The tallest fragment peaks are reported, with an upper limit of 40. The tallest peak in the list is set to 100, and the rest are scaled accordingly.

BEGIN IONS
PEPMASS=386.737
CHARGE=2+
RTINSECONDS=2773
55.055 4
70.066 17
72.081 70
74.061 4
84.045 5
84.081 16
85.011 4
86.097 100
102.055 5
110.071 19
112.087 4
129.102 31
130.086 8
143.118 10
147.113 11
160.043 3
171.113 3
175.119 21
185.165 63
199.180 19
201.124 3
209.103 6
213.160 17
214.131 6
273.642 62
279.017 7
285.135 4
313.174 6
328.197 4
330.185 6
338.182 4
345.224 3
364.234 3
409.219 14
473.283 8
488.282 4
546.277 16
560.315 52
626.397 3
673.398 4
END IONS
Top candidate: VLSGAGLR
Certainty: 99%
Modifications: none | Formula: C33H61N11O10 | Theoretical neutral mass: 771.4603 Da | Matched intensity: 56% | Bond coverage: 5 of 7 | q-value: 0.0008 | Neutral mass: 771.459 Da | Order not shown by the fragments: G4-A5, G6-L7
Peak assignments:
m/z 72.081: imm V
m/z 86.097: imm L/I
m/z 112.087: imm R-NH3
m/z 143.118: GL-CO internal
m/z 171.113: GL internal
m/z 175.119: y_1
m/z 185.165: a_2
m/z 201.124: LS internal
m/z 213.160: b_2
m/z 328.197: y_3-NH3
m/z 345.224: y_3
m/z 473.283: y_5
m/z 560.315: y_6
m/z 673.398: y_7

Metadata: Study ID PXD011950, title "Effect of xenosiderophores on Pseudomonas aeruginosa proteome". The sample was taken from Pseudomonas aeruginosa PAO1. The study asks how Pseudomonas aeruginosa changes its proteome when it senses siderophores made by other microbes (xenosiderophores). PAO1 was grown under iron starvation with or without different xenosiderophores, and cell lysates were analysed by shotgun proteomics in biological triplicates. Experimental condition: strain: PAO1; material: cell lysate; medium: iron-starvation medium. The peptides result from digestion with trypsin. Measurements were performed with Q Exactive as the instrument.